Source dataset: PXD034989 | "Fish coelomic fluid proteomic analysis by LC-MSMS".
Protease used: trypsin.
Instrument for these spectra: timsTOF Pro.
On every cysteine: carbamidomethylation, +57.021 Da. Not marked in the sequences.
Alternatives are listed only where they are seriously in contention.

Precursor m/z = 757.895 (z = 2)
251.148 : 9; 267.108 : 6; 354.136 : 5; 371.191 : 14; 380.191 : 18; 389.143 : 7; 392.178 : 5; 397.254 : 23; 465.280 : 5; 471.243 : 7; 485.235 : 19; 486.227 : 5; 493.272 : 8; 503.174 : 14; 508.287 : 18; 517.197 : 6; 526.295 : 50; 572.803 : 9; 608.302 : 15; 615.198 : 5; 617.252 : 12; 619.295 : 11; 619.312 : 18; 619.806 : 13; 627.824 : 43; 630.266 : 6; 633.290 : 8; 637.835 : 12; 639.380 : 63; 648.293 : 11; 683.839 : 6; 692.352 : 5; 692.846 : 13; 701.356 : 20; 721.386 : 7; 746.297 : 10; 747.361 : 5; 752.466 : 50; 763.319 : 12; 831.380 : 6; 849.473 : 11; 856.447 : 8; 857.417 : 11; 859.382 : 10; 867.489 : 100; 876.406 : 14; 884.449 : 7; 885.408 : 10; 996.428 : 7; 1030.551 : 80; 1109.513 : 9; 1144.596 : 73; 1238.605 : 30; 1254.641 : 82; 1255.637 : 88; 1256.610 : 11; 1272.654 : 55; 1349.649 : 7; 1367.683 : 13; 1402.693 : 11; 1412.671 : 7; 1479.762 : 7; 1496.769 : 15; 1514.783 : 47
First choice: LEQNYDLIEHLK - 99%
PTMs: none; Intensity explained: 75%; Cleavages seen: 9 of 11; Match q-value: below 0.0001
Assignments: 251.15 is int HL; 267.11 is int EH; 371.19 is b3+; 380.19 is int IEH; 392.18 is int YDL; 397.25 is y3+; 471.24 is int DLIE; 485.24 is b4+; 493.27 is int LIEH; 508.29 is y4-H2O+; 526.30 is y4+; 572.80 is y9++; 619.30 is b10-H2O++; 627.82 is y10-H2O++; 639.38 is y5+; 648.29 is b5+; 692.35 is y11-H2O++; 701.36 is y11++; 746.30 is b6-NH3+; 752.47 is y6+; 763.32 is b6+; 849.47 is y7-H2O+; 859.38 is b7-NH3+; 867.49 is y7+; 876.41 is b7+; 1030.55 is y8+; 1144.60 is y9+; 1254.64 is y10-H2O+; 1255.64 is y10-NH3+; 1272.65 is y10+; 1514.78 is precursor+